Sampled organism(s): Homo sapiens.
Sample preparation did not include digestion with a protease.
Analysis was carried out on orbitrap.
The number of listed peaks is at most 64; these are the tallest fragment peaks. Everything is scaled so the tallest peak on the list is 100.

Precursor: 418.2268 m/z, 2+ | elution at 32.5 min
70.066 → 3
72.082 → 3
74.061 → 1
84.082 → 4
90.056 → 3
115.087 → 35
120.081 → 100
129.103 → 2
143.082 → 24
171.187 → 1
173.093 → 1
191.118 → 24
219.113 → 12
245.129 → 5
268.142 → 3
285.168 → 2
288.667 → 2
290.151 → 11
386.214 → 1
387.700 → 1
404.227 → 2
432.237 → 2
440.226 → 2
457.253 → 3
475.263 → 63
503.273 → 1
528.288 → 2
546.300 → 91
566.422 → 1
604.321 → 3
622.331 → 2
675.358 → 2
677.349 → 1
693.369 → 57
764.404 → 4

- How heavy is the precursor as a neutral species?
  834.439 Da, where the mass equals 2 times (m/z − 1.00728).

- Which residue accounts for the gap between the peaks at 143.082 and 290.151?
  Measured gap 147.069 versus residue mass 147.068: a match to phenylalanine (F).

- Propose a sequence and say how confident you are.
  AAFAGRATA
ID confidence: highly likely
Runners-up: AAAFAGRAT - less likely
Another sequence also explains some of the peaks.

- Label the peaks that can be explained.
  Imm-F at 120.081; y6 at 546.300; y5 at 475.263; y7 at 693.369; a2 at 115.087; b2 at 143.082; int. AF-CO at 191.118; int. AF at 219.113; b3 at 290.151; y8 at 764.404; y5-H2O at 457.253; y1 at 90.056; int. AGR at 285.168; int. FAGR at 432.237; y7-H2O at 675.358; y6-H2O at 528.288; Imm-T at 74.061; y2-H2O at 173.093; int. GRAT at 386.214